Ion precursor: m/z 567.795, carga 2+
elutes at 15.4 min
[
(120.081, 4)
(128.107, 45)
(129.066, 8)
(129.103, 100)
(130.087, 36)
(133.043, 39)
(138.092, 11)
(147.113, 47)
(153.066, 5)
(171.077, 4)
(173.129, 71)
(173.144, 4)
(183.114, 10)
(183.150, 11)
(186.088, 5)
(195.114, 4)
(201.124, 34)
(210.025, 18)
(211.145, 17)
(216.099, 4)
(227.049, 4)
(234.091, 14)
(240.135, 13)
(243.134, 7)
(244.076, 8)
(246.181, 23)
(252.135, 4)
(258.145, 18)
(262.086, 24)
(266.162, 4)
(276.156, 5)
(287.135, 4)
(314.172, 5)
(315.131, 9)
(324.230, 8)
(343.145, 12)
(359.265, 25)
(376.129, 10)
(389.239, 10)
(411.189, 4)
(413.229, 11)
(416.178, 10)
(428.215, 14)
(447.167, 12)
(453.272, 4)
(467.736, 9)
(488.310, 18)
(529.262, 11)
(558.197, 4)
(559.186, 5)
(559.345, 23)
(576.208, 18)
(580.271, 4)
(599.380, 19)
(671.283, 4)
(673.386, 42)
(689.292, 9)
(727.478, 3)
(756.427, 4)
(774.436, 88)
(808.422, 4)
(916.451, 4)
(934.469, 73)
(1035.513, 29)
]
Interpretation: VTC[Carbamidomethyl]TNAELVK
Confidence in the match: 99%
Elemental formula: C47H83N13O17S | Calculated mass: 1133.5751 Da | Share of listed intensity explained: 73% | Cleavages seen: 9 of 9
Peak identities: 129.103 is y1-H2O, 130.087 is y1-NH3, 133.043 is immonium C(cam), 147.113 is y1, 173.129 is a2, 183.114 is b2-H2O, 186.088 is int. NA, 201.124 is b2, 216.099 is int. TN, 234.091 is int. TC[Carbamidomethyl]-CO, 243.134 is int. EL, 244.076 is int. TC[Carbamidomethyl]-H2O, 246.181 is y2, 262.086 is int. TC[Carbamidomethyl], 287.135 is int. TNA, 314.172 is int. AEL, 315.131 is int. NAE, 343.145 is b3-H2O, 359.265 is y3, 376.129 is int. C[Carbamidomethyl]TN, 416.178 is int. TNAE, 428.215 is int. NAEL, 447.167 is int. C[Carbamidomethyl]TNA, 467.736 is y8^2, 488.310 is y4, 559.345 is y5, 673.386 is y6, 756.427 is y7-H2O, 774.436 is y7, 916.451 is y8-H2O, 934.469 is y8, 1035.513 is y9

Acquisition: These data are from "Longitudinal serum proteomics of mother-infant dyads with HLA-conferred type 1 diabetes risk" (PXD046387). Derived from Homo sapiens. Sample details: material: serum; clinical group: HLA-conferred type 1 diabetes risk. Proteins were subjected to digestion with trypsin. Fragmentation was carried out by HCD, with Q Exactive HF as the instrument.